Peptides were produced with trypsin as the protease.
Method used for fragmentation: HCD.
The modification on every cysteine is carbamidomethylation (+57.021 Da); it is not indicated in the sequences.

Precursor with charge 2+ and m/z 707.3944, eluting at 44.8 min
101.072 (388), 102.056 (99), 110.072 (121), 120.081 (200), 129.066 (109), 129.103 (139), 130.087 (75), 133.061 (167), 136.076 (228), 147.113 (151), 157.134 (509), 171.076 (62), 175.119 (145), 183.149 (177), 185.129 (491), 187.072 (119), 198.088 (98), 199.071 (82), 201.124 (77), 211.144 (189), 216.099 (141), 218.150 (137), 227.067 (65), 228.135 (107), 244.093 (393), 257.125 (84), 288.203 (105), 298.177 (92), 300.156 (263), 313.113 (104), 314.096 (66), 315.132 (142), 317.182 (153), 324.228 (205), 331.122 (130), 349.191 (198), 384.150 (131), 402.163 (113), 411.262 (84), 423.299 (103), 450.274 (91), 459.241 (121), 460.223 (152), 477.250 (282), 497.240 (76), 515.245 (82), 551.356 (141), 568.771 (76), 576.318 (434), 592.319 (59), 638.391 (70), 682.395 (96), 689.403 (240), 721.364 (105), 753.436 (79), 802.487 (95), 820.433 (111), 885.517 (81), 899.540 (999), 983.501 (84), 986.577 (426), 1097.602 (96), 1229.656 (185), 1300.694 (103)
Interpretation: IADQSPLIVQMAK - 0.99
Modified residues: none
Elemental formula: C62H108N16O19S
Calculated mass: 1412.7697 Da
Precursor error: +3.2 ppm
Explained intensity: 77%
Observed mass: 1412.774 Da
Residues the ladder does not order: none
Peak assignments:
- 101.07: immonium Q
- 129.10: y1-H2O
- 130.09: y1-NH3
- 147.11: y1
- 157.13: a2
- 183.15: PL-CO internal
- 185.13: b2
- 187.07: AD internal
- 198.09: QS-H2O internal
- 201.12: y2-NH3
- 211.14: PL internal
- 216.10: QS internal
- 218.15: y2
- 228.14: VQ internal
- 244.09: DQ internal
- 298.18: SPL internal
- 300.16: b3
- 313.11: DQS-H2O internal
- 315.13: ADQ internal
- 324.23: PLI internal
- 331.12: DQS internal
- 349.19: y3
- 402.16: ADQS internal
- 411.26: SPLI internal
- 423.30: PLIV internal
- 450.27: y8++
- 459.24: y4-H2O
- 460.22: y4-NH3
- 477.25: y4
- 497.24: b5-H2O
- 515.25: b5
- 551.36: PLIVQ internal
- 576.32: y5
- 682.40: PLIVQM internal
- 689.40: y6
- 802.49: y7
- 899.54: y8
- 986.58: y9
- 1097.60: y10-NH3
- 1229.66: y11
- 1300.69: y12